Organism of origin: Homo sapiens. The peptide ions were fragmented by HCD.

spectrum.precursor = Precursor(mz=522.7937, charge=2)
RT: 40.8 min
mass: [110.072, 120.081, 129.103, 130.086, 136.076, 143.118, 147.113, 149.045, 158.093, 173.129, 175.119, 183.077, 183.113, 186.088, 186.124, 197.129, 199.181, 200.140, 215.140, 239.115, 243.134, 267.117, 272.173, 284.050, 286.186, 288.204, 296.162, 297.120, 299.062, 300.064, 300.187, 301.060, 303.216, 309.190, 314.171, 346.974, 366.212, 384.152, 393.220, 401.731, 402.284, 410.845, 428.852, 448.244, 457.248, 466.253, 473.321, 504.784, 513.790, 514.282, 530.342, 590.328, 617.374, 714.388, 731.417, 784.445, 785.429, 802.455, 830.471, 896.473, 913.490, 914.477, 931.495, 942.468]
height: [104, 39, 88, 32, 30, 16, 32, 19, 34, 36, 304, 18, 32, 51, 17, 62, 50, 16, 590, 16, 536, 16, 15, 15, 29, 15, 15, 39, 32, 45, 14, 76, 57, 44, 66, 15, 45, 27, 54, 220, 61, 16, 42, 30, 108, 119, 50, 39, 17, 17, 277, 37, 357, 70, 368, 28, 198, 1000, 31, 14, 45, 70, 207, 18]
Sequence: IEANSGAVKR
Match confidence: 0.99
Monoisotopic mass: 1043.5724 Da | Error: +0.5 ppm | Cleavages seen: 9 of 9 | Source protein: RuvB-like 1 (RUVBL1, Q9Y265) | Stretches of unproven order: none
Ion assignments:
* 158.09 = y1-NH3
* 175.12 = y1
* 186.09 = internal-AN
* 215.14 = a2
* 243.13 = b2
* 286.19 = y2-NH3
* 296.16 = b3-H2O
* 300.19 = y6-H2O 2+
* 303.22 = y2
* 309.19 = y6 2+
* 314.17 = b3
* 366.21 = y7 2+
* 393.22 = y8-NH3 2+
* 401.73 = y8 2+
* 402.28 = y3
* 457.25 = y9-H2O 2+
* 466.25 = y9 2+
* 473.32 = y4
* 513.79 = precursor-H2O 2+
* 514.28 = precursor-NH3 2+
* 530.34 = y5
* 617.37 = y6
* 714.39 = y7-NH3
* 731.42 = y7
* 784.45 = y8-H2O
* 785.43 = y8-NH3
* 802.46 = y8
* 913.49 = y9-H2O
* 914.48 = y9-NH3
* 931.50 = y9